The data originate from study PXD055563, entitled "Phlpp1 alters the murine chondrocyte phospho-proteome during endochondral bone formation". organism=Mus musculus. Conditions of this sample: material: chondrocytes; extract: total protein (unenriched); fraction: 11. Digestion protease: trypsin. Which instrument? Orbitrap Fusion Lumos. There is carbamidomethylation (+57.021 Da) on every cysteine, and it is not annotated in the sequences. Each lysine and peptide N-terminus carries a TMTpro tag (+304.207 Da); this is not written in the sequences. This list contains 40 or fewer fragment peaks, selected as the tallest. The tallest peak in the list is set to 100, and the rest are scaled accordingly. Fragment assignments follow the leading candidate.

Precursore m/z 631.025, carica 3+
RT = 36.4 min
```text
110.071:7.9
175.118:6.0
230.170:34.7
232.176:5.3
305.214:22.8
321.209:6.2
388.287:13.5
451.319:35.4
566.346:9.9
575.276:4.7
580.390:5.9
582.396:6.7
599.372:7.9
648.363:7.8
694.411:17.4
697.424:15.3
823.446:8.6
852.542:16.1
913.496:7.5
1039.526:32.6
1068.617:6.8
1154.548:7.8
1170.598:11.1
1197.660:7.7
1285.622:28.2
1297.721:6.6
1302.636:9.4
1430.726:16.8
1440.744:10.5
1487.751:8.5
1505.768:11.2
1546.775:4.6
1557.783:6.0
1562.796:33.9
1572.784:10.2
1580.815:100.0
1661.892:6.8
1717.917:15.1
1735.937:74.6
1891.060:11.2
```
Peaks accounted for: y1 = 451.319, y2 = 566.346, y3 = 694.411, y4 = 823.446, y6 = 1039.526, y7 = 1154.548, b2 = 852.542, b4 = 1068.617, b5 = 1197.660, b7 = 1440.744, prec = 1891.060, tag ion = 305.214
Sequences that fit:
1. KDSEEQDK 99%
Mods: only the fixed ones
Share of listed intensity explained: 28%
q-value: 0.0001
Protein: DNA polymerase epsilon subunit 3 (Pole3, Q9JKP7)